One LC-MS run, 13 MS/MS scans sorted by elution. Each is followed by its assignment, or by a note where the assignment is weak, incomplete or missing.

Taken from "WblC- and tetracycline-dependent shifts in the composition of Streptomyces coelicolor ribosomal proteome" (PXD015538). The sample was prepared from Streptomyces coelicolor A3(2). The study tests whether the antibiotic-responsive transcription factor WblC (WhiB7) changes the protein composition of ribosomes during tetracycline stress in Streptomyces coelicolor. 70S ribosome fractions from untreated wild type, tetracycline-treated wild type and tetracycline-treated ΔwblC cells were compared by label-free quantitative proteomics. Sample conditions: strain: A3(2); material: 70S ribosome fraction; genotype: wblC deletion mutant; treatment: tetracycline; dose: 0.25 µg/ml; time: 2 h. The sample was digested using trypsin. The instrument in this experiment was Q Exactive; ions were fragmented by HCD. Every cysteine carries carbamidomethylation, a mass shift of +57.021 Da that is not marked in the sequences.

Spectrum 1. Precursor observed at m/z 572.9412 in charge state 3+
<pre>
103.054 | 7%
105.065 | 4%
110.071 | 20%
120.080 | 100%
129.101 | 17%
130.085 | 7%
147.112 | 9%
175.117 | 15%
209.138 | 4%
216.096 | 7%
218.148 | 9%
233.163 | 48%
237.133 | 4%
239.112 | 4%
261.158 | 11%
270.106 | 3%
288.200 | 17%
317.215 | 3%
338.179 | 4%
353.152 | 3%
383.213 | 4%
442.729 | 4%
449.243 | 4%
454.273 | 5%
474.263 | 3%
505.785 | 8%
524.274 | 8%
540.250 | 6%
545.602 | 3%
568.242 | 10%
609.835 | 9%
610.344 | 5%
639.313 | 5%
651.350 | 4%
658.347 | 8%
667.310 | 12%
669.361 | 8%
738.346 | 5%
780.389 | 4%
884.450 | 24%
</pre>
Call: EGTM[Oxidation]AHLRM[Oxidation]PSGEIR
Match confidence: 0.90
Theoretical neutral mass: 1715.8083 Da; Precursor mass error: -3.8 ppm; Source protein: Large ribosomal subunit protein uL2 (rplB, Q9L0D7)
Peak identities:
110.071,imm(H)
175.117,y1
270.106,b3-H2O
288.200,y2
474.263,y4
658.347,y6

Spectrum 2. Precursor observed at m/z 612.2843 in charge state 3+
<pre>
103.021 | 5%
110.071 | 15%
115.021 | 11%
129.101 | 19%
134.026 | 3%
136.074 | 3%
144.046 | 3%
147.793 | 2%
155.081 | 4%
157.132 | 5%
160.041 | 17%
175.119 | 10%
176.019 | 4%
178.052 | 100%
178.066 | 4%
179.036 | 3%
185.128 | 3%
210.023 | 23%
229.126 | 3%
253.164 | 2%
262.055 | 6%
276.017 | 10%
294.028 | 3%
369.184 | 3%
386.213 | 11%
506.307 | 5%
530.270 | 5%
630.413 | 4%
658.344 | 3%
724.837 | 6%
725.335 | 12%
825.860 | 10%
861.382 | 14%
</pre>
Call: IASDSNVRDTCMVPGGR
Match confidence: 0.90
Theoretical neutral mass: 1833.8462 Da; Precursor mass error: -8.2 ppm; Source protein: Oxidoreductase (SCO0252, Q9S1N9)
Peak identities:
157.132,a2
175.119,y1
185.128,b2
386.213,y4
724.837,y13^2
825.860,y15^2
861.382,y16^2

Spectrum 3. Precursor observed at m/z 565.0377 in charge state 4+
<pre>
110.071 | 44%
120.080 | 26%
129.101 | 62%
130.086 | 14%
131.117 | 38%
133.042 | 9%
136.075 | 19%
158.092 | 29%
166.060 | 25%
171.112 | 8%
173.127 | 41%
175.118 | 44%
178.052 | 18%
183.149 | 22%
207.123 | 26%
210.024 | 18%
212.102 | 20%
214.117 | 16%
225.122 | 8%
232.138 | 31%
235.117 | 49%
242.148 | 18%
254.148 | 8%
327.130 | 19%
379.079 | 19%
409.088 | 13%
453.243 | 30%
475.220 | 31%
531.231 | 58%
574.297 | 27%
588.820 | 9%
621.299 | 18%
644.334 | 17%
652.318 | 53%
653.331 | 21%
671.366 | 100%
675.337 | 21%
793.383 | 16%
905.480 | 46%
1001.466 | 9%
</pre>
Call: KADDLKSGATVAVPNDTVNEGR
Match confidence: 0.90
Theoretical neutral mass: 2256.1346 Da; Precursor mass error: -5.7 ppm; Source protein: Lipoprotein (SCO1557, Q9L1C5)
Peak identities:
158.092,y1-NH3
175.118,y1
232.138,y2
327.130,int(PND)
475.220,y4
574.297,y5
671.366,b6
675.337,y6
905.480,y18-H2O^2
1001.466,y9

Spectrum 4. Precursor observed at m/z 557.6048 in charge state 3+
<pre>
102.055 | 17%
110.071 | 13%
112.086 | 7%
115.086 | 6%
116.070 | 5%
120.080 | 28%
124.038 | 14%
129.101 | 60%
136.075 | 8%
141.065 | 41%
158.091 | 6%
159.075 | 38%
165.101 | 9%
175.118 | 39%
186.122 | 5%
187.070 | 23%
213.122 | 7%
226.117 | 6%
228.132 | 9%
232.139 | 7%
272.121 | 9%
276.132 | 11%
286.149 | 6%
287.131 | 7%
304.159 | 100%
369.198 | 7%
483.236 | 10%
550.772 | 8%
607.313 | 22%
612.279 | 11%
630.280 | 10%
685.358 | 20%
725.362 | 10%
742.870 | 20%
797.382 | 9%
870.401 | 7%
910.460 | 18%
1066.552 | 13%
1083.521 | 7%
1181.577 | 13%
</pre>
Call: GEDGVLNVTRPNDER
Match confidence: 0.99
Theoretical neutral mass: 1669.8020 Da; Precursor mass error: -5.6 ppm; Source protein: Large ribosomal subunit protein uL6 (rplF, P46786)
Peak identities:
102.055,imm(E)
112.086,imm(R-NH3)
158.091,y1-NH3
159.075,a2
175.118,y1
187.070,b2
228.132,int(LN)
272.121,int(DGV)
286.149,y2-H2O
287.131,y2-NH3
304.159,y2
550.772,y9^2
607.313,y10^2
630.280,y5
685.358,y12^2
742.870,y13^2
870.401,y7-NH3

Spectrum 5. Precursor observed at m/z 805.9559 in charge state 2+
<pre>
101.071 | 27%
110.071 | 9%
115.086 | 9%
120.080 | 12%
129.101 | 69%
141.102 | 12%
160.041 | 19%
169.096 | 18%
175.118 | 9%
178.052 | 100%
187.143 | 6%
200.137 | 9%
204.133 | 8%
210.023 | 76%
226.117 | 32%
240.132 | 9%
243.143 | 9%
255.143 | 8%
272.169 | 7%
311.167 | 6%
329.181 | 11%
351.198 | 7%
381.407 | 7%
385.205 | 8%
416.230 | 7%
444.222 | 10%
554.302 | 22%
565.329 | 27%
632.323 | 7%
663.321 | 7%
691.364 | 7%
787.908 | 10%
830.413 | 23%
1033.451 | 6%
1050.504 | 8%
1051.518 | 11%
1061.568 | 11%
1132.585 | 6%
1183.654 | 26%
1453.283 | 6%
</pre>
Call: AKEVPAAIAKGVEEAK
Match confidence: 0.90
Theoretical neutral mass: 1609.9039 Da; Precursor mass error: -4.1 ppm; Source protein: Small ribosomal subunit protein uS5 (rpsE, P46790)
Peak identities:
129.101,y1-H2O
200.137,b2
311.167,b3-H2O
329.181,b3
416.230,y8^2
632.323,y6
1183.654,y12

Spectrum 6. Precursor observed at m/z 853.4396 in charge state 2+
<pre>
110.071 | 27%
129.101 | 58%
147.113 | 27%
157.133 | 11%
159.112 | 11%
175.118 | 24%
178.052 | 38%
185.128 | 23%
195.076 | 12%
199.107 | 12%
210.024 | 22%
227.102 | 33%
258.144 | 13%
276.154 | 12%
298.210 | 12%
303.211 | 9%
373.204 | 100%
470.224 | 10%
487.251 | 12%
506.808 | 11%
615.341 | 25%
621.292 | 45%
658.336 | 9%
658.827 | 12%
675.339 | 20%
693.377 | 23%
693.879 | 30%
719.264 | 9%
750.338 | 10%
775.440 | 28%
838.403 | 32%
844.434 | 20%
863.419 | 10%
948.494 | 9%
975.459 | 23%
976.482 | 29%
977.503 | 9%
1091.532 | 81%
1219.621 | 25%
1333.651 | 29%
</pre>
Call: SVRYDELLDKNPEK
Match confidence: 0.99
Theoretical neutral mass: 1704.8683 Da; Precursor mass error: -2.1 ppm; Source protein: Large ribosomal subunit protein uL13 (rplM, Q53874)
Peak identities:
129.101,y1-H2O
147.113,y1
159.112,a2
199.107,int(PE-CO)
227.102,int(PE)
258.144,y2-H2O
276.154,y2
373.204,y3
470.224,y4-NH3
487.251,y4
615.341,y5
621.292,b5
658.336,b11-H2O^2
658.827,b11-NH3^2
750.338,b6
844.434,p-H2O^2
863.419,b7
1091.532,b9
1219.621,b10
1333.651,b11

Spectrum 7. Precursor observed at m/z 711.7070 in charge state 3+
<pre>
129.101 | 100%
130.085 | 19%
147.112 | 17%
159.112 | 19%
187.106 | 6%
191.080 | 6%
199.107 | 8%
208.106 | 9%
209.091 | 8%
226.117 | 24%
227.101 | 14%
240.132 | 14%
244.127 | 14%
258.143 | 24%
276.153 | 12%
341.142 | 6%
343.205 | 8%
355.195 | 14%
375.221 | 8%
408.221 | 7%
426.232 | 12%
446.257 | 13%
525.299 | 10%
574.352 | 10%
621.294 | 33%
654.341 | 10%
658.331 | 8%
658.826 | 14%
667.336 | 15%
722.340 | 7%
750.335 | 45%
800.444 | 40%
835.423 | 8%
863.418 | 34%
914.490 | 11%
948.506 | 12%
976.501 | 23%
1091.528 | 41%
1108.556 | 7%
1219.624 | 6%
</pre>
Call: SVRYDELLDKNPEKAVEK
Match confidence: 0.99
Theoretical neutral mass: 2132.1113 Da; Precursor mass error: -5.7 ppm; Source protein: Large ribosomal subunit protein uL13 (rplM, Q53874)
Peak identities:
129.101,y1-H2O
130.085,y1-NH3
147.112,y1
159.112,a2
187.106,b2
199.107,int(PE-CO)
209.091,int(PE-H2O)
227.101,int(PE)
244.127,int(DK)
258.143,y2-H2O
276.153,y2
341.142,int(NPE)
343.205,b3
355.195,int(PEK)
375.221,y3
426.232,int(PEKA)
446.257,y4
525.299,int(PEKAV)
574.352,y5
621.294,b5
654.341,int(PEKAVE)
658.331,b11-H2O^2
658.826,b11-NH3^2
667.336,b11^2
722.340,a6
750.335,b6
800.444,y7
835.423,b14-H2O^2
863.418,b7
914.490,y8
948.506,a8
976.501,b8
1091.528,b9
1219.624,b10

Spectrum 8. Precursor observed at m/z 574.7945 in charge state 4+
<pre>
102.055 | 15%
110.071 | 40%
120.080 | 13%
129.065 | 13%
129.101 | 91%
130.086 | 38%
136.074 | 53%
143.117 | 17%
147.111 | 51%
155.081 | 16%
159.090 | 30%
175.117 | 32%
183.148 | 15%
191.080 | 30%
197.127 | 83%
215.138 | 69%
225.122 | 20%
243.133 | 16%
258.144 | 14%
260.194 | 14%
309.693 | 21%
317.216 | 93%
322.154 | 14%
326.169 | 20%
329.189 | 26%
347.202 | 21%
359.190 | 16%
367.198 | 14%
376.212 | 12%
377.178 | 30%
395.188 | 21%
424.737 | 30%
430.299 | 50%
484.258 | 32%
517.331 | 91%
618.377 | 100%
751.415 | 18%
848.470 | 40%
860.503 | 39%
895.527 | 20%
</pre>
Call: YWDKAEVDKEAIPGPLHTAR
Match confidence: 0.90
Theoretical neutral mass: 2295.1648 Da; Precursor mass error: -6.9 ppm; Source protein: Branched-chain alpha keto acid dehydrogenase E1 beta subunit (bkdB1, Q9XA61)
Peak identities:
102.055,imm(E)
110.071,imm(H)
136.074,imm(Y)
159.090,imm(W)
175.117,y1
322.154,a2
329.189,y3-H2O
347.202,y3
376.212,y7^2
424.737,y8^2
484.258,y4
751.415,y7
848.470,y8

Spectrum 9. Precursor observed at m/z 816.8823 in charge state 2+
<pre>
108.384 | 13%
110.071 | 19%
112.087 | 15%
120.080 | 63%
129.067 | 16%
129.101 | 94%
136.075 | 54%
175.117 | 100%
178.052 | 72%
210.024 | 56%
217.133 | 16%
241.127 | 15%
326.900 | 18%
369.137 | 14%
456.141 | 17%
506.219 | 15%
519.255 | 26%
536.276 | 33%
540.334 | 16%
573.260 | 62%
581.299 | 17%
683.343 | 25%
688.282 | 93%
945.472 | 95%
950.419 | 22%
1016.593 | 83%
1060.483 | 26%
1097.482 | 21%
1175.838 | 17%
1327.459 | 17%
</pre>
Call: ATREDDYVFPTYR
Match confidence: 0.90
Theoretical neutral mass: 1631.7580 Da; Precursor mass error: -4.9 ppm; Source protein: Branched-chain alpha keto acid dehydrogenase E1 alpha subunit (bkdA1, Q9XA60)
Peak identities:
112.087,imm(R-NH3)
120.080,imm(F)
136.075,imm(Y)
175.117,y1
519.255,y4-NH3
536.276,y4
573.260,b5
683.343,y5
688.282,b6
945.472,y7
950.419,b8
1060.483,y8
1097.482,b9

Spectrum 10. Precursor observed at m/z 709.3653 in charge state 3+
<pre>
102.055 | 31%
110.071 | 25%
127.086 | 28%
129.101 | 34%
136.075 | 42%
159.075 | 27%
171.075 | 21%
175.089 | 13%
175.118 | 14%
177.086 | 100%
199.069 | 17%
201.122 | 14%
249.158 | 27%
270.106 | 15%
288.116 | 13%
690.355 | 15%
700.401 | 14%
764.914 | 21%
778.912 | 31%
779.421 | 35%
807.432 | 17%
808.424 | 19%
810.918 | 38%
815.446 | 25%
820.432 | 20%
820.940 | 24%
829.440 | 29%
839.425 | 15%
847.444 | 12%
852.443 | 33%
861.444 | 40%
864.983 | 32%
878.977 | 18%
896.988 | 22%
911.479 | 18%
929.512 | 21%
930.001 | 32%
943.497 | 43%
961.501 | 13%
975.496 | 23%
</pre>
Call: IYTLM[Oxidation]RERELGIETVESA
Match confidence: 0.60
Peak identities:
102.055,imm(E)
136.075,imm(Y)
159.075,y2-H2O
177.086,y2
249.158,a2
288.116,y3-H2O
810.918,b13^2
852.443,b14-H2O^2
861.444,b14^2
975.496,b16^2

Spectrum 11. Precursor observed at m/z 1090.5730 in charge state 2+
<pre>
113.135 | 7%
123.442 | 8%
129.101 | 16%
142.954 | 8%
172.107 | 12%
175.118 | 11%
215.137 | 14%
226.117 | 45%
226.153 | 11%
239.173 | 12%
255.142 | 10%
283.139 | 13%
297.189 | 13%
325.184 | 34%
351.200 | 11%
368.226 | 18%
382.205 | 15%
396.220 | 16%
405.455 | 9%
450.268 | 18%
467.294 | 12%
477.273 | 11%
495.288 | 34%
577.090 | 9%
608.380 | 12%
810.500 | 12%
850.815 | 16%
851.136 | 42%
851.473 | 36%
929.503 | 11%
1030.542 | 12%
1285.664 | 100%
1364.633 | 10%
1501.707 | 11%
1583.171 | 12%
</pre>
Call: LGPGAVLATDPASTGPLTIESGR
Match confidence: 0.90
Theoretical neutral mass: 2179.1485 Da; Precursor mass error: -7.8 ppm; Source protein: Ribosome maturation factor RimM (rimM, P0A4D3)
Peak identities:
175.118,y1
226.117,int(PGA)
283.139,int(GPGA)
297.189,a4
325.184,b4
368.226,a5
396.220,b5
467.294,a6
477.273,b6-H2O
495.288,b6
929.503,y9
1030.542,y10
1285.664,y13

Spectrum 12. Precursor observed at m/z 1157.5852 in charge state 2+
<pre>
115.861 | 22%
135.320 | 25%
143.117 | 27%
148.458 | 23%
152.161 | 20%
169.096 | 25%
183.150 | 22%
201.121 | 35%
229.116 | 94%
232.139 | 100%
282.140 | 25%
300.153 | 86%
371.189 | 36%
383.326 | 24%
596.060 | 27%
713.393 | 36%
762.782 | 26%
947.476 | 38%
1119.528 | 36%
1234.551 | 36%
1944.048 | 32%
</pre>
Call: VEAVAPWLTIDGDAYPAVVDGR
Match confidence: 0.90
Theoretical neutral mass: 2313.1641 Da; Precursor mass error: -3.6 ppm; Source protein: UPF0182 protein SCO5204 (SCO5204, Q9FCI4)
Peak identities:
169.096,int(AP)
201.121,a2
229.116,b2
232.139,y2
282.140,b3-H2O
300.153,b3
371.189,int(EAVA)
713.393,y7
947.476,y9
1119.528,y11
1234.551,y12

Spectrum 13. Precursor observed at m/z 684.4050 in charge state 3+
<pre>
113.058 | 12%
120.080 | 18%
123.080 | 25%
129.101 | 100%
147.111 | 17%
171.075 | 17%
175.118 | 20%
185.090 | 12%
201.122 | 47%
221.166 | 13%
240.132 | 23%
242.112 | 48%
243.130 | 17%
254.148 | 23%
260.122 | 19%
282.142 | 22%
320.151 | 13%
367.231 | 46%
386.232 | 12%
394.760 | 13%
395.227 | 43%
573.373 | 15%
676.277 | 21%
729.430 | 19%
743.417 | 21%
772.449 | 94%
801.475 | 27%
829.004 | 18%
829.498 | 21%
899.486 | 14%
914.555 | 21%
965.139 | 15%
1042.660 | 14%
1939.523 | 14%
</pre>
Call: [Gln->pyro-Glu]-QAVLISTALEKIGLDIQKK
Match confidence: 0.90
Theoretical neutral mass: 2050.2038 Da; Precursor mass error: -5.2 ppm; Source protein: BldKB, putative ABC transport system lipoprotein (bldKB, Q93IU2)
Peak identities:
129.101,y1-H2O
147.111,y1
242.112,int(STA-H2O)
254.148,a3
260.122,int(STA)
282.142,b3
367.231,a4
386.232,y3-NH3
395.227,b4
772.449,y14^2
801.475,y7
829.004,y15^2
914.555,y8
1042.660,y9